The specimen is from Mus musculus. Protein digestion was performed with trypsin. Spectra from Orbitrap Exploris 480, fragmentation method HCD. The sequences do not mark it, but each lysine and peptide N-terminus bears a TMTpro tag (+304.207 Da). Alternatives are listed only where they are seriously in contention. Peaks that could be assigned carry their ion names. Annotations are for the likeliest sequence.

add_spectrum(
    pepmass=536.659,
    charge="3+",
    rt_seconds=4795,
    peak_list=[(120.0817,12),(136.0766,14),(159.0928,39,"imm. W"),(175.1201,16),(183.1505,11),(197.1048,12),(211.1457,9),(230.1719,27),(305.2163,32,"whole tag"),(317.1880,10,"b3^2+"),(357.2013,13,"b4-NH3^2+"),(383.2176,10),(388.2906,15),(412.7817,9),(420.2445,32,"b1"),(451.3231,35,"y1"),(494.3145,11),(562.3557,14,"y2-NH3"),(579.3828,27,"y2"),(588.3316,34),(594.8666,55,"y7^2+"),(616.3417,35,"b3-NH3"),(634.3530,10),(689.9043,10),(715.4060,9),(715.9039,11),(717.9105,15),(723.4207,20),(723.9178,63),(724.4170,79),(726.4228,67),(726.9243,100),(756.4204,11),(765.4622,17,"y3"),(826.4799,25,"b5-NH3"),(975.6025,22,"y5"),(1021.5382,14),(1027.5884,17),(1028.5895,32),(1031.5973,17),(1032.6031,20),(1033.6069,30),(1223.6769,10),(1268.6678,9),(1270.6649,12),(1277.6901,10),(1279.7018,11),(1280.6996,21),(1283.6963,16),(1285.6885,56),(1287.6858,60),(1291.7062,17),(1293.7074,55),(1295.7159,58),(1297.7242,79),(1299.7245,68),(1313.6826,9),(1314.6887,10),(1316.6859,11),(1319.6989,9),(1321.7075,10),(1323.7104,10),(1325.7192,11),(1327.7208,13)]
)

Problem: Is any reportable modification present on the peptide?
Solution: No modifications to list.

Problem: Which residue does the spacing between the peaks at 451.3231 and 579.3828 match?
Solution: The separation is 128.0597, consistent with glutamine (Q) at residue mass 128.0586.

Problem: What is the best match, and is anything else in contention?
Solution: {"DGRPLWQK": 0.95}

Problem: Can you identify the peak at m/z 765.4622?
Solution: mz=765.4622; ion=y3; description=the last 3 residues (WQK), charge 1+

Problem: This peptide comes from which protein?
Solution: Phosphatidylinositide phosphatase SAC2 (Inpp5f, Q8CDA1), residues 197 to 204; number of other genes with the same peptide: 1.